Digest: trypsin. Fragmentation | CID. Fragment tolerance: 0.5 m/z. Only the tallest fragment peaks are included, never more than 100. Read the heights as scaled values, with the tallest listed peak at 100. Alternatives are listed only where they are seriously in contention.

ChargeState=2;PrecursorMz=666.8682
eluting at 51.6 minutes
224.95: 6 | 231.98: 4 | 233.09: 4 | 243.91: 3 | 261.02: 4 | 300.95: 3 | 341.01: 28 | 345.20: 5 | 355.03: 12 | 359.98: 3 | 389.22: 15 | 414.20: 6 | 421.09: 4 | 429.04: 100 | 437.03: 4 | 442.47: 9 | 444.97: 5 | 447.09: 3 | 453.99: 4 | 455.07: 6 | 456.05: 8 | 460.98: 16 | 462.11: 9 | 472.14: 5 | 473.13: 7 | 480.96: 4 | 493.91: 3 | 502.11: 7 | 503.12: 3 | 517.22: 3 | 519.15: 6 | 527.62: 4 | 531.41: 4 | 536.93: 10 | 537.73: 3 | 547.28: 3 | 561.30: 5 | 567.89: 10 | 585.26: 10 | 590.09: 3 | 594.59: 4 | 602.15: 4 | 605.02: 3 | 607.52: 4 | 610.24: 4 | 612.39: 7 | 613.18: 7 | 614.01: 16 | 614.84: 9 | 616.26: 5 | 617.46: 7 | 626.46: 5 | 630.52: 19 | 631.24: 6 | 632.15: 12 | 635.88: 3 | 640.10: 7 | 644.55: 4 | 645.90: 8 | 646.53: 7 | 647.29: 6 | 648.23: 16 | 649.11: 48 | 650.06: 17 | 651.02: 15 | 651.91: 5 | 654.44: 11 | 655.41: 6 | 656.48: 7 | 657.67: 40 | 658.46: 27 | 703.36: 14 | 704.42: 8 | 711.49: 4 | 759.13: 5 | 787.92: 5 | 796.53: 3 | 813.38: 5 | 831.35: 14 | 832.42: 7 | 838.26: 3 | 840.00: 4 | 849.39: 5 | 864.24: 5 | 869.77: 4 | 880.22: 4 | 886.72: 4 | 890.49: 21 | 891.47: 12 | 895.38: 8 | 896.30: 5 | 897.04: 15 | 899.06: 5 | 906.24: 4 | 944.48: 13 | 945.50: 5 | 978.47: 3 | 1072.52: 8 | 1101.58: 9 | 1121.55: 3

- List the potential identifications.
  IFQLQTEQIGR - confident

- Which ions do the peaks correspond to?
  * 233.09 = a2
* 345.20 = y3
* 389.22 = b3
* 536.93 = y9^2+
* 585.26 = y5-NH3
* 612.39 = b5-H2O
* 657.67 = precursor-H2O^2+
* 703.36 = y6
* 704.42 = y6 M+1
* 813.38 = y7-H2O
* 831.35 = y7
* 944.48 = y8
* 945.50 = y8 M+1
* 1072.52 = y9
* 1101.58 = b9

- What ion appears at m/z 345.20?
  The peak at m/z 345.20 is assigned to y3, which represents the last 3 residues (IGR), charge 1+.

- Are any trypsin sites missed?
  It has none.